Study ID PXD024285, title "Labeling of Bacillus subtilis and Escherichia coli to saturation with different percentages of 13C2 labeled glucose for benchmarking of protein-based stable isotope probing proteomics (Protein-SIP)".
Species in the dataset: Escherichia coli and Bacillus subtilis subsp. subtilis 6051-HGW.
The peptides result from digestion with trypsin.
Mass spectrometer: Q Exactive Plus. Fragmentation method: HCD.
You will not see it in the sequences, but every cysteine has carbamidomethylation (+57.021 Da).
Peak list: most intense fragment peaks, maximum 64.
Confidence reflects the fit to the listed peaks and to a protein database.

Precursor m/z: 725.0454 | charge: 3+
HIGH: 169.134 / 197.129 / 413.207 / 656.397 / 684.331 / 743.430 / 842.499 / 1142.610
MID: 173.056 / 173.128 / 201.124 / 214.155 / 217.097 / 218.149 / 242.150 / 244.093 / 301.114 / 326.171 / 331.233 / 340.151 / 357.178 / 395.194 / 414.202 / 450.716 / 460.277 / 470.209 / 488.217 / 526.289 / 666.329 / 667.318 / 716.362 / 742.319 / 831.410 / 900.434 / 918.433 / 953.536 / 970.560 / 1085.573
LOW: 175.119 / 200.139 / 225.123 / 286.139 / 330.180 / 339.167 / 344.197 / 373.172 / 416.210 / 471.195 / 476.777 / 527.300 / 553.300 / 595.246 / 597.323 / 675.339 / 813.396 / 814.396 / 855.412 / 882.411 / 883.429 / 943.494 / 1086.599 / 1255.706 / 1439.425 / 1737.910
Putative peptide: QLDMPVFSLGDQVSPVEIAK [99%]
Formula: C97H157N23O31S; Precursor mass error: +0.3 ppm; Intensity explained: 79%; Bonds covered: 15 of 19; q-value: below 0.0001; Protein: Signal recognition particle protein (ffh, P37105); Location: 155-174; Neutral mass: 2172.114 Da; Order taken from the database: Q1-L2, P5-V6, P15-V16, A19-K20
Ion assignments:
  218.15 y2
  331.23 y3
  460.28 y4
  656.40 y6
  743.43 y7
  842.50 y8
  970.56 y9
  1085.57 y10
  1142.61 y11
  1255.71 y12
  242.15 b2
  357.18 b3
  488.22 b4
  684.33 b6
  831.41 b7
  918.43 b8
  200.14 y2-H2O
  201.12 y2-NH3
  953.54 y9-NH3
  476.78 y9-H2O 2+
  225.12 b2-NH3
  339.17 b3-H2O
  340.15 b3-NH3
  470.21 b4-H2O
  471.20 b4-NH3
  666.33 b6-H2O
  667.32 b6-NH3
  813.40 b7-H2O
  814.40 b7-NH3
  900.43 b8-H2O
  214.16 a2
  169.13 int(PV-CO)
  173.06 int(GD)
  197.13 int(PV)
  244.09 int(DQ)
  286.14 int(LGD)
  301.11 int(GDQ)
  326.17 int(PVE)
  344.20 int(PVF)
  373.17 int(SLGD)
  414.20 int(LGDQ)